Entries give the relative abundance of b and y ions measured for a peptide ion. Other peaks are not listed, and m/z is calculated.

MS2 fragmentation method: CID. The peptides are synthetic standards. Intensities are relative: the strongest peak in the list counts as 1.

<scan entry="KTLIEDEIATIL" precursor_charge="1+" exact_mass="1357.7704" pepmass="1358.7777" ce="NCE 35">
<m_z>417.271 456.318 530.355 585.361 659.397 700.388 774.424 829.430 903.467 942.514 1013.551 1016.551 1114.599 1129.635 1227.683 1230.683</m_z>
<abundance>0.01 0.01 0.01 0.01 0.01 0.04 0.01 0.03 0.01 0.13 0.17 0.01 0.23 0.01 1.00 0.01</abundance>
<ann>"y4" "b4" "y5" "b5" "y6" "b6" "y7" "b7" "y8" "b8" "b9" "y9" "b10" "y10" "b11" "y11"</ann>
</scan>

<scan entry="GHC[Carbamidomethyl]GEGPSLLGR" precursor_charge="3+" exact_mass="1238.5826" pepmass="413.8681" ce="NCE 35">
<m_z>173.116 175.119 178.063 195.088 206.574 232.140 271.095 273.174 299.606 321.700 345.224 348.132 350.211 355.118 391.648 443.243 448.190 458.309 504.732 523.258 533.243 541.182 545.341 591.788 598.204 642.393 695.257 699.415 782.289 885.479 895.373</m_z>
<abundance>0.05 0.11 0.01 0.06 0.01 0.73 0.08 0.01 0.14 0.41 0.69 0.37 0.31 0.53 0.31 0.73 0.49 0.25 1.00 0.07 0.14 0.24 0.23 0.07 0.26 0.08 0.05 0.06 0.04 0.01 0.02</abundance>
<ann>"y3 2+" "y1" "b3 2+" "b2" "b4 2+" "y2" "b5 2+" "y5 2+" "b6 2+" "y6 2+" "y3" "b7 2+" "y7 2+" "b3" "b8 2+" "y9 2+" "b9 2+" "y4" "b10 2+" "y10 2+" "b11 2+" "b5" "y5" "y11 2+" "b6" "y6" "b7" "y7" "b8" "y9" "b9"</ann>
</scan>

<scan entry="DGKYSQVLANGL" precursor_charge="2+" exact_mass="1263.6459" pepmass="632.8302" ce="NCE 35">
<m_z>189.123 301.151 303.166 340.156 374.203 389.690 446.232 464.214 481.751 487.287 538.772 546.806 551.246 567.283 575.317 586.356 679.305 714.414 778.373 801.446 891.457 962.494 964.510 1076.537 1092.605 1133.559 1149.626</m_z>
<abundance>0.02 0.06 0.18 0.01 0.18 0.01 0.07 0.11 0.14 0.60 0.20 0.02 0.16 0.32 0.07 0.29 0.34 0.11 0.94 0.08 1.00 0.52 0.13 0.14 0.01 0.02 0.01</abundance>
<ann>"y2" "b3" "y3" "b6 2+" "y4" "b7 2+" "b8 2+" "b4" "b9 2+" "y5" "b10 2+" "y10 2+" "b5" "b11 2+" "y11 2+" "y6" "b6" "y7" "b7" "y8" "b8" "b9" "y9" "b10" "y10" "b11" "y11"</ann>
</scan>

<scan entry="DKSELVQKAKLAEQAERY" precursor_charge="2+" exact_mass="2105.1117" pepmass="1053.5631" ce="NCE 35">
<m_z>331.161 338.182 460.204 467.225 500.277 538.262 554.293 564.325 573.288 653.859 656.385 666.321 672.356 717.889 767.423 795.363 800.415 820.454 823.965 866.400 884.976 888.486 928.510 932.002 963.026 979.484 996.050 999.547 1107.579 1127.642 1178.616 1240.726 1306.711 1311.763 1434.770 1440.806 1533.838 1568.864 1639.901 1646.922 1768.944 1775.965 1862.997</m_z>
<abundance>0.01 0.04 0.01 0.02 0.01 0.04 0.01 0.01 0.03 0.01 0.01 0.19 0.09 0.01 0.03 0.14 0.07 0.01 0.12 0.38 0.04 0.07 0.13 0.26 0.25 0.43 1.00 0.12 0.40 0.11 0.65 0.11 0.37 0.08 0.39 0.12 0.19 0.03 0.02 0.06 0.05 0.01 0.01</abundance>
<ann>"b3" "y2" "b4" "y3" "b9 2+" "y4" "y9 2+" "b10 2+" "b5" "y11 2+" "b12 2+" "y5" "b6" "y12 2+" "y13 2+" "y6" "b7" "b15 2+" "y14 2+" "y7" "b16 2+" "y15 2+" "b8" "y16 2+" "b17 2+" "y8" "y17 2+" "b9" "y9" "b10" "y10" "b11" "y11" "b12" "y12" "b13" "y13" "b14" "b15" "y14" "b16" "y15" "y16"</ann>
</scan>

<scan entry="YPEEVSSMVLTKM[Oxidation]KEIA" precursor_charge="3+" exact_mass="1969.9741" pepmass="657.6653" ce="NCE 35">
<m_z>203.139 261.123 304.160 332.182 368.207 390.166 460.277 475.273 519.209 524.807 590.327 607.312 618.277 633.843 677.359 682.842 705.309 726.894 735.407 791.415 792.341 820.407 836.455 855.936 884.928 904.463 923.382 941.470 949.539 1022.450 1048.607 1135.534 1179.648 1236.582 1266.680 1353.712 1364.677</m_z>
<abundance>0.04 0.09 0.01 0.02 0.04 0.07 0.04 0.13 0.16 0.12 0.35 0.31 0.37 0.20 0.38 0.05 0.10 0.23 0.18 0.52 0.25 0.28 0.29 1.00 0.40 0.63 0.24 0.41 0.10 0.22 0.04 0.03 0.01 0.01 0.01 0.01 0.01</abundance>
<ann>"y2" "b2" "y5 2+" "y3" "y6 2+" "b3" "y4" "y8 2+" "b4" "y9 2+" "y10 2+" "y5" "b5" "y11 2+" "y12 2+" "b12 2+" "b6" "y13 2+" "y6" "y14 2+" "b7" "b14 2+" "y7" "y15 2+" "b15 2+" "y16 2+" "b8" "b16 2+" "y8" "b9" "y9" "b10" "y10" "b11" "y11" "y12" "b12"</ann>
</scan>

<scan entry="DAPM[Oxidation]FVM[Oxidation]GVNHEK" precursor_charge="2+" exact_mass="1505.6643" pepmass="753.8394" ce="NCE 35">
<m_z>276.155 284.124 342.177 413.214 415.695 431.159 465.229 527.257 538.763 578.228 612.281 616.265 626.326 660.807 677.296 680.787 683.347 696.326 824.332 830.383 881.353 929.451 980.422 1076.519 1094.464 1223.555 1231.523 1320.608 1360.566</m_z>
<abundance>0.01 0.01 0.01 0.03 0.01 0.01 0.01 0.09 0.01 0.02 0.02 0.01 0.02 1.00 0.04 0.01 0.10 0.22 0.02 0.14 0.01 0.08 0.04 0.10 0.01 0.01 0.03 0.01 0.02</abundance>
<ann>"y2" "b3" "y6 2+" "y3" "y7 2+" "b4" "y8 2+" "y4" "y9 2+" "b5" "y10 2+" "b11 2+" "y5" "y11 2+" "b6" "b12 2+" "y6" "y12 2+" "b7" "y7" "b8" "y8" "b9" "y9" "b10" "y10" "b11" "y11" "b12"</ann>
</scan>

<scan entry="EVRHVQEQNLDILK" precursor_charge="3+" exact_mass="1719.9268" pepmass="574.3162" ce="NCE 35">
<m_z>187.144 229.118 244.658 260.197 261.643 301.200 311.177 373.281 375.206 385.219 422.250 439.728 488.308 503.757 522.278 550.801 560.778 600.335 601.392 617.320 621.347 668.865 674.834 715.435 731.376 746.915 749.405 787.918 843.493 878.448 972.536 1006.506 1100.595 1199.663 1348.660</m_z>
<abundance>0.01 0.02 0.02 0.17 0.03 0.01 0.16 0.56 0.59 0.08 0.06 0.41 0.24 0.25 0.45 0.21 0.29 0.31 0.27 0.20 0.44 0.10 0.90 0.57 1.00 0.47 0.14 0.62 0.30 0.09 0.72 0.02 0.10 0.01 0.01</abundance>
<ann>"y3 2+" "b2" "y4 2+" "y2" "b4 2+" "y5 2+" "b5 2+" "y3" "b6 2+" "b3" "y7 2+" "b7 2+" "y4" "b8 2+" "b4" "y9 2+" "b9 2+" "y10 2+" "y5" "b10 2+" "b5" "y11 2+" "b11 2+" "y6" "b12 2+" "y12 2+" "b6" "b13 2+" "y7" "b7" "y8" "b8" "y9" "y10" "b11"</ann>
</scan>

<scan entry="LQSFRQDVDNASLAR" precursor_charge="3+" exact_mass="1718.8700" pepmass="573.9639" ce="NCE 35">
<m_z>175.119 180.124 223.640 242.150 246.156 259.158 316.180 329.182 359.240 373.693 380.709 423.227 438.222 446.272 476.250 480.741 487.756 517.309 544.770 545.270 602.291 622.821 631.352 632.352 637.810 681.326 696.355 739.871 746.379 760.410 773.386 803.900 845.448 875.437 960.474 974.505 1088.533 1089.532 1203.575 1274.612</m_z>
<abundance>0.01 0.01 0.01 0.13 0.02 0.01 0.01 0.02 0.04 0.01 0.01 0.02 0.03 0.27 0.01 0.01 0.07 0.09 0.01 0.07 0.07 0.03 0.13 0.05 0.10 0.02 0.17 1.00 0.20 0.01 0.01 0.08 0.03 0.02 0.01 0.02 0.01 0.01 0.01 0.01</abundance>
<ann>"y1" "y3 2+" "y4 2+" "b2" "y2" "y5 2+" "y6 2+" "b3" "y3" "y7 2+" "b6 2+" "y8 2+" "b7 2+" "y4" "b4" "y9 2+" "b8 2+" "y5" "y10 2+" "b9 2+" "b10 2+" "y11 2+" "y6" "b5" "b11 2+" "b12 2+" "y12 2+" "y13 2+" "y7" "b6" "b14 2+" "y14 2+" "y8" "b7" "y9" "b8" "y10" "b9" "b10" "b11"</ann>
</scan>

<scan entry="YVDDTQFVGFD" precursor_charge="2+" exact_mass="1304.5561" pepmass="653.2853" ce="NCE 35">
<m_z>263.139 281.113 338.135 378.166 437.203 493.193 584.271 594.241 712.330 722.299 813.378 869.368 928.405 968.436 1025.457 1043.432 1142.500 1172.526</m_z>
<abundance>0.02 0.09 0.56 0.04 0.30 0.08 0.53 0.29 0.14 0.46 0.08 0.30 0.03 1.00 0.20 0.02 0.01 0.06</abundance>
<ann>"b2" "y2" "y3" "b3" "y4" "b4" "y5" "b5" "y6" "b6" "y7" "b7" "y8" "b8" "b9" "y9" "y10" "b10"</ann>
</scan>